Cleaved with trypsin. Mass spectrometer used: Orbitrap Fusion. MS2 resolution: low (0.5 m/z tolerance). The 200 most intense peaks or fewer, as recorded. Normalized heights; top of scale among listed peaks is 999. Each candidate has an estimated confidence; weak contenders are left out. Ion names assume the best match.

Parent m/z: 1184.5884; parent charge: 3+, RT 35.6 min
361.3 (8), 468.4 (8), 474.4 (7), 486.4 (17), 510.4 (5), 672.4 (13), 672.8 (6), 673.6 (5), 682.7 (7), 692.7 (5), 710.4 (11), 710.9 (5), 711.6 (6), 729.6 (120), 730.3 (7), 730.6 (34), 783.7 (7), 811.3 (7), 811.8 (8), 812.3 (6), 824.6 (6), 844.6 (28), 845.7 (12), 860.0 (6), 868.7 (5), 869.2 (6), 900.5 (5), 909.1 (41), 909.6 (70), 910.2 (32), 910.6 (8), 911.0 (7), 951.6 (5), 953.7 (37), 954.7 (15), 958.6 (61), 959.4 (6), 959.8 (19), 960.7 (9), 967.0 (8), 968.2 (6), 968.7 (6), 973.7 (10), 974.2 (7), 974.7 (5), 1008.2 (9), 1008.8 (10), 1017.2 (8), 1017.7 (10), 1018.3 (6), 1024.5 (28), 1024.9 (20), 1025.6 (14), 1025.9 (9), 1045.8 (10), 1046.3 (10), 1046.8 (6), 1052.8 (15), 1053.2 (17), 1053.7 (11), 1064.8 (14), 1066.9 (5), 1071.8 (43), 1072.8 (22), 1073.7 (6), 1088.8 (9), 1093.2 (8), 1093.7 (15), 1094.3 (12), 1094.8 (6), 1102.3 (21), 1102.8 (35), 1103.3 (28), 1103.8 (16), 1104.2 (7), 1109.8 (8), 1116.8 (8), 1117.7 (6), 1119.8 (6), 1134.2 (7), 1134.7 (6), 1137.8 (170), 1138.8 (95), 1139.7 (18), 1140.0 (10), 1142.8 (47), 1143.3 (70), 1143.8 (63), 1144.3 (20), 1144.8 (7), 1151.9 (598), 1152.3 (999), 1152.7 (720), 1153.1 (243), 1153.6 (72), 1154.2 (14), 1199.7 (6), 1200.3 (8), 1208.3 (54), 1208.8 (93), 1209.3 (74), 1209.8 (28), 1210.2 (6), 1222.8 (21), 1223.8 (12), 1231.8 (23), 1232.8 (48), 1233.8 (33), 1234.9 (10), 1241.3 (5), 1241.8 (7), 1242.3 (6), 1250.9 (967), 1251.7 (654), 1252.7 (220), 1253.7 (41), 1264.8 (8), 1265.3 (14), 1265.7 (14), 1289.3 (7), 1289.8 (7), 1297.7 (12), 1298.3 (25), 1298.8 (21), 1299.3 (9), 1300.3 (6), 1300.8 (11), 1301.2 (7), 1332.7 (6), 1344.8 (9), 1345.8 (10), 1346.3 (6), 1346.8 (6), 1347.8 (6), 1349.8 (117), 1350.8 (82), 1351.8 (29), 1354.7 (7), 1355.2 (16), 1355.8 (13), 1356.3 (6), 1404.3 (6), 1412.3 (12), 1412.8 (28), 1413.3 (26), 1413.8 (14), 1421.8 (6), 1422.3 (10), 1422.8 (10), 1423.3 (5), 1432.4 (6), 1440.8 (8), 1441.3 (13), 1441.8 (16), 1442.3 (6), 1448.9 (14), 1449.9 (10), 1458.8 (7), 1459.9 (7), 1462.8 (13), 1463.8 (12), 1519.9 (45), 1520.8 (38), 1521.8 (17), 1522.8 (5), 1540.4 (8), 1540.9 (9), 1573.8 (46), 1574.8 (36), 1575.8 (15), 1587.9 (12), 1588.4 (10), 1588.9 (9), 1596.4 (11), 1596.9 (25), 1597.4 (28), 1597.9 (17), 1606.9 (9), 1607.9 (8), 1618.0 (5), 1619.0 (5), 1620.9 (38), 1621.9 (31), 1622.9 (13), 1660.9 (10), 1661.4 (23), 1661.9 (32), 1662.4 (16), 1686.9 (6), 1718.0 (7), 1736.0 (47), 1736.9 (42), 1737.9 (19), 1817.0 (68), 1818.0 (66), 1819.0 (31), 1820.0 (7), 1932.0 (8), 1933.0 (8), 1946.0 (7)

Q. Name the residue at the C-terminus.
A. The residue is arginine (R).

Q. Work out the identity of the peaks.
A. 729.6 y7 | 844.6 y8 | 845.7 y8 iso1 | 909.1 y17++ | 953.7 b9 | 954.7 b9 iso1 | 958.6 y9 | 1071.8 y10 | 1072.8 y10 iso1 | 1102.3 b22++ | 1103.3 y21++ | 1137.8 b11 | 1138.8 b11 iso1 | 1142.8 y22-H2O++ | 1151.9 y22++ | 1208.3 y23++ | 1222.8 a12 | 1250.9 b12 | 1251.7 b12 iso1 | 1349.8 y12 | 1350.8 y12 iso1 | 1519.9 y14 | 1520.8 y14 iso1 | 1620.9 y15 | 1621.9 y15 iso1 | 1736.0 b17 | 1736.9 b17 iso1 | 1817.0 y17 | 1818.0 y17 iso1

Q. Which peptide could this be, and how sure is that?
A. ADSHVTVNEALIPTGTEPVTGIYDLNDGPTLEGR
How sure: firm, 99%
Other contenders: none found

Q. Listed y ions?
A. y7, y8, y9, y10, y12, y14, y15, y17, y21, y22 and y23.